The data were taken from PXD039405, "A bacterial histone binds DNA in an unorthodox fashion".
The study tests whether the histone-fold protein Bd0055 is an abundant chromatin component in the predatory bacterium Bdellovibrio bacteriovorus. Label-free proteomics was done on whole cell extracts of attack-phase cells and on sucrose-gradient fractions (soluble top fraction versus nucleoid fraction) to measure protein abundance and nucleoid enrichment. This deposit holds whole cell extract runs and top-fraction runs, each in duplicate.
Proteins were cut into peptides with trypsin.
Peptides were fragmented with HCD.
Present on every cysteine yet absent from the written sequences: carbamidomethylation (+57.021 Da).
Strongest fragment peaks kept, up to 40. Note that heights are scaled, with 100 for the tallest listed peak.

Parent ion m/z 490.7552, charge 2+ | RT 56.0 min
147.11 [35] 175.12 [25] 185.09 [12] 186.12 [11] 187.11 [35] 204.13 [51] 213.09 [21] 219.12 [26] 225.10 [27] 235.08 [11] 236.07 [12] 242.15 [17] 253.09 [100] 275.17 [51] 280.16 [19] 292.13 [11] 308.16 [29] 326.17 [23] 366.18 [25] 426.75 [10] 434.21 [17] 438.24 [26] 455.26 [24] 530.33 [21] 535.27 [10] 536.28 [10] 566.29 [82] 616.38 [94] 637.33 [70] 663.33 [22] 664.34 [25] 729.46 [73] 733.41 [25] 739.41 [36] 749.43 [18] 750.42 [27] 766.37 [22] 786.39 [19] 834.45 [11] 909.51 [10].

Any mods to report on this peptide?
No, none to report.

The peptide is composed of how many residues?
Length: 10 residues.

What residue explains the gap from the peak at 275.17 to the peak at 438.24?
Taking the difference yields 163.07, in agreement with tyrosine (Y), residue mass 163.06.

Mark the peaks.
147.11 y1, 186.12 y2-18, 187.11 y2-17, 204.13 y2, 213.09 b2-18, 242.15 LAG internal, 275.17 y3, 292.13 GAY internal, 326.17 b3-18, 438.24 y4, 566.29 y6, 637.33 y7, 750.42 y8

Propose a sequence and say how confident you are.
ETLAGAYAGK [secure]

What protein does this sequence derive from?
Lipoprotein (B9G79_03670, A0A1Z3N5I7, Bdellovibrio bacteriovorus), residues 74 to 83.

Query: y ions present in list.
y1, y2, y3, y4, y6, y7 and y8.

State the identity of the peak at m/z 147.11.
m/z 147.11 represents y1, namely the last residue (K), charge 1+.

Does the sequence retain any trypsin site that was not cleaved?
The peptide contains none.